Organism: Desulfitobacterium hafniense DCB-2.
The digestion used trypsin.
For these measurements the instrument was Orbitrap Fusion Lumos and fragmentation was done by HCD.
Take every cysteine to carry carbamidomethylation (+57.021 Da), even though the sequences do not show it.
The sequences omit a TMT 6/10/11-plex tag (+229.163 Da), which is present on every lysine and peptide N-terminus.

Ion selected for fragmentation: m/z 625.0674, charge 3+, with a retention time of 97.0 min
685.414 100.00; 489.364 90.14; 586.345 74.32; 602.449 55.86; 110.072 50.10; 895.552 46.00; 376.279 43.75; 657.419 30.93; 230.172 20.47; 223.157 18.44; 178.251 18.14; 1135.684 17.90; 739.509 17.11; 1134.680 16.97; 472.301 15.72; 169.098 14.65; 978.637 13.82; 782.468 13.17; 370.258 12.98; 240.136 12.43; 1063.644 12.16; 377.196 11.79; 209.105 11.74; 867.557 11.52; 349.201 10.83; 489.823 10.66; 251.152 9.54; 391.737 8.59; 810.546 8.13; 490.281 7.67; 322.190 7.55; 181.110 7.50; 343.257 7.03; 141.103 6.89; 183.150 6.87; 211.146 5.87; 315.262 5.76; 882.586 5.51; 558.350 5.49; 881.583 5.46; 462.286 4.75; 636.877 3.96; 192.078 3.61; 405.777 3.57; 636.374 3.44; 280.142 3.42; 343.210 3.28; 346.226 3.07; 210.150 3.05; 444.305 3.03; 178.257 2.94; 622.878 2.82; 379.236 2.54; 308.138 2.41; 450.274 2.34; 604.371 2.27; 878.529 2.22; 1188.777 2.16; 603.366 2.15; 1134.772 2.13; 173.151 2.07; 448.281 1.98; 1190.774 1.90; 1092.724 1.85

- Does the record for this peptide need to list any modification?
  No reportable modification.

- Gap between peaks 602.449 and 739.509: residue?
  Difference 137.060, in line with histidine (H) (residue mass 137.059).

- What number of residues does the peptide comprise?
  13 residues long.

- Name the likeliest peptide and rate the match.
  #1 LENVPLPAAHIIK - firm, 99%

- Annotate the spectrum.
  376.279 = y1; 489.364 = y2; 602.449 = y3; 739.509 = y4; 370.258 = y4++; 810.546 = y5; 405.777 = y5++; 881.583 = y6; 978.637 = y7; 489.823 = y7++; 1188.777 = y9; 343.257 = b1; 472.301 = b2; 586.345 = b3; 685.414 = b4; 782.468 = b5; 895.552 = b6; 1063.644 = b8; 1134.680 = b9; 636.374 = b10++; 878.529 = b6-NH3; 315.262 = a1; 444.305 = a2; 558.350 = a3; 657.419 = a4; 867.557 = a6; 141.103 = int PA-CO; 169.098 = int PA; 181.110 = int AH-CO; 183.150 = int PL-CO; 209.105 = int AH; 211.146 = int PL; 223.157 = int HI-CO; 240.136 = int PAA; 251.152 = int HI; 280.142 = int AAH; 322.190 = int AHI; 377.196 = int PAAH; 379.236 = int PLPA; 450.274 = int PLPAA; 490.281 = int PAAHI; 603.366 = int PAAHII; 110.072 = imm(H); 230.172 = tag ion; 636.877 = b10++ M+1; 882.586 = y6 M+1; 1135.684 = b9 M+1

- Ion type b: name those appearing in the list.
  b1, b2, b3, b4, b5, b6, b8, b9 and b10.

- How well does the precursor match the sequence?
  Expected m/z 625.0607; deviation +10.7 ppm.

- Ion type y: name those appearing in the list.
  y1, y2, y3, y4, y5, y6, y7 and y9.

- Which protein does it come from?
  Dihydropteroate synthase (Dhaf_0151, B8FZD6), residues 45 to 57.